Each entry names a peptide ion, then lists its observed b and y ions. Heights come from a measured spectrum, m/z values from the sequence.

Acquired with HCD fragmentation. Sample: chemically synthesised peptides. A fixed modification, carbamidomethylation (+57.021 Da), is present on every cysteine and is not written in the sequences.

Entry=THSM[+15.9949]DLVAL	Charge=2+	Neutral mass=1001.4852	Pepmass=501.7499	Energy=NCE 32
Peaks
(132.102 819) <y1>
(203.139 819) <y2>
(239.114 210) <b2>
(294.608 130) <b5++>
(302.207 30) <y3>
(326.146 60) <b3>
(351.150 90) <b6++>
(400.684 20) <b7++>
(473.181 50) <b4>
(588.208 909) <b5>
(701.292 999) <b6>
(800.361 649) <b7>
(871.398 180) <b8>

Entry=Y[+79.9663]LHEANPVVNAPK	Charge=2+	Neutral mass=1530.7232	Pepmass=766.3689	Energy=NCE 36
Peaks
(147.113 310) <y1>
(244.166 999) <y2>
(315.203 140) <y3>
(429.246 150) <y4>
(453.181 160) <b7++>
(494.180 490) <b3>
(502.716 60) <b8++>
(528.314 150) <y5>
(588.312 220) <y11++>
(623.223 340) <b4>
(694.260 200) <b5>
(724.435 170) <y7>
(808.303 969) <b6>
(838.478 70) <y8>
(909.515 150) <y9>
(1004.424 210) <b8>
(1038.558 150) <y10>
(1103.492 170) <b9>
(1217.535 70) <b10>
(1288.572 70) <b11>

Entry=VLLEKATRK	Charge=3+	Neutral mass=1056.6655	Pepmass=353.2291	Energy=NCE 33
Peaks
(147.113 30) <y1>
(213.160 70) <b2>
(238.153 30) <y4++>
(302.200 200) <y5++>
(303.214 40) <y2>
(366.722 140) <y6++>
(404.262 180) <y3>
(423.264 320) <y7++>
(475.299 999) <y4>
(479.806 170) <y8++>
(603.394 639) <y5>
(732.436 529) <y6>
(845.520 70) <y7>

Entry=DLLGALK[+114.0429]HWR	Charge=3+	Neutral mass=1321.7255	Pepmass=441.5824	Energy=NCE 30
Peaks
(175.119 130) <y1>
(229.118 280) <b2>
(342.202 20) <b3>
(361.198 200) <y2>
(370.701 80) <y4++>
(427.243 190) <y5++>
(462.762 280) <y6++>
(491.272 999) <y7++>
(498.257 350) <y3>
(547.815 979) <y8++>
(604.357 10) <y9++>
(740.395 250) <y4>
(853.479 90) <y5>
(924.516 40) <y6>
(981.538 80) <y7>